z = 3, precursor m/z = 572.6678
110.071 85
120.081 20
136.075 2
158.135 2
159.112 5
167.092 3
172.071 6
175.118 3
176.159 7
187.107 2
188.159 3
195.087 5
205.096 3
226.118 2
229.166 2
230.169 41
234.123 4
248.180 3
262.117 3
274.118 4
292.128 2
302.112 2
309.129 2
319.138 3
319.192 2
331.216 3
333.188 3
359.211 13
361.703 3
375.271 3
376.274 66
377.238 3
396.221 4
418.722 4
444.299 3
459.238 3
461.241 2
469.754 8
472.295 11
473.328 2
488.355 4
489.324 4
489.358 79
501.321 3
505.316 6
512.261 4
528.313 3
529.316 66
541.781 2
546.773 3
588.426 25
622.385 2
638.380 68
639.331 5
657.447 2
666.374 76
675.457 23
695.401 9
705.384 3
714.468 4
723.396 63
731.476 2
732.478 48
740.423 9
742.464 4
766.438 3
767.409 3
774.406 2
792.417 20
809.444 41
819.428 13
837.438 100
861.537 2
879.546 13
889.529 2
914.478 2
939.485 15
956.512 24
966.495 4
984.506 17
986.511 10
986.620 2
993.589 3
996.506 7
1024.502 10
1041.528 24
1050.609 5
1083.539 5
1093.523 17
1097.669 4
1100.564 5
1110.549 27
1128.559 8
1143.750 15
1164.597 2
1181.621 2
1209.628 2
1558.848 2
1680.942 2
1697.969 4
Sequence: [TMT6plex]-ELGHGNFGSVLK[TMT6plex]
Assignment confidence: confident, 99%
Modifications: a TMT 6/10/11-plex tag on the N-terminus and a TMT 6/10/11-plex tag on K12; Mass error: +2.5 ppm; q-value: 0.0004
Annotated peaks: 110.071 imm(H) | 120.081 imm(F) | 159.112 internal-SV-CO | 167.092 internal-GH-CO | 172.071 internal-GN | 187.107 internal-SV | 195.087 internal-GH | 205.096 internal-FG | 230.169 cleaved tag | 234.123 internal-NF-CO | 262.117 internal-NF | 274.118 internal-FGS-H2O | 292.128 internal-FGS | 309.129 internal-HGN | 319.138 internal-GNF | 331.216 a1 | 359.211 b1 | 376.274 y1 | 444.299 a2 | 472.295 b2 | 489.358 y2 | 501.321 a3 | 512.261 b8-H2O^2+ | 529.316 b3 | 588.426 y3 | 638.380 a4 | 657.447 y4-H2O | 666.374 b4 | 675.457 y4 | 695.401 a5 | 705.384 b5-H2O | 714.468 y5-H2O | 723.396 b5 | 732.478 y5 | 809.444 a6 | 819.428 b6-H2O | 837.438 b6 | 861.537 y6-H2O | 879.546 y6 | 956.512 a7 | 966.495 b7-H2O | 984.506 b7 | 993.589 y7 | 1024.502 b8-NH3 | 1041.528 b8 | 1050.609 y8 | 1100.564 a9 | 1110.549 b9-H2O | 1128.559 b9

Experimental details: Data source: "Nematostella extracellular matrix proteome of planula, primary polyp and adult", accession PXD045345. This sample is of Nematostella vectensis origin. Recorded for this sample: material: decellularized mesoglea (extracellular matrix). Proteins were subjected to digestion with trypsin. MS/MS acquired on Q Exactive.